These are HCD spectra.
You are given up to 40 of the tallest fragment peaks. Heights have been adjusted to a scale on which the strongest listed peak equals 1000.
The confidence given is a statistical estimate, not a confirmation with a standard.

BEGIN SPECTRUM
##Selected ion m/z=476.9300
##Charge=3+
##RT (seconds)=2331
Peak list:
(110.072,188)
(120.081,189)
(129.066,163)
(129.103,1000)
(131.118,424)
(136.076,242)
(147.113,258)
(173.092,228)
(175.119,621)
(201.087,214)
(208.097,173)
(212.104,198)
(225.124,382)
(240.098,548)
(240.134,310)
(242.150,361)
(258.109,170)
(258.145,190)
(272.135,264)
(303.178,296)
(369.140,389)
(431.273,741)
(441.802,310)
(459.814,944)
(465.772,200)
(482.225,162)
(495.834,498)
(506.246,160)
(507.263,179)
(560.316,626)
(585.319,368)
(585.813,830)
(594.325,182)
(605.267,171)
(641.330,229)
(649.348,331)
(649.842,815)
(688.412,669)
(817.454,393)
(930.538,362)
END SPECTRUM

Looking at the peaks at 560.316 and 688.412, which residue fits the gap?
That is a gap of 128.096, so it matches lysine (K) (residue mass 128.095).

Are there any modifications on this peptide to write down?
Negative.

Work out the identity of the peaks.
175.12 y1 +R; 303.18 y2 +Q; 431.27 y3 +K; 560.32 y4 +E; 688.41 y5 +K; 817.45 y6 +E; 930.54 y7 +L; 465.77 y7++; 594.33 y9++ +QE; 242.15 b2 +IQ; 585.32 y9-H2O++; 585.81 y9-NH3++; 649.35 y10-H2O++; 649.84 y10-NH3++; 225.12 b2-NH3; 482.23 b4-NH3; 240.10 internal QE-H2O; 240.13 internal EK-H2O; 258.11 internal QE; 258.15 internal EK

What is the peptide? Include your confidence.
IQQELEKEKQR
Assignment confidence: confident, 99%

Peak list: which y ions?
y1, y2, y3, y4, y5, y6, y7 and y9.

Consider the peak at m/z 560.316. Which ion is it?
The peak at m/z 560.316 is y4: the last 4 residues (EKQR), charge 1+.

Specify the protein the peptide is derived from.
STAM-binding protein (STAMBP, O95630), residues 138 to 148.

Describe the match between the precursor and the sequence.
The mass error is -3.5 ppm, as the calculated m/z is 476.9317.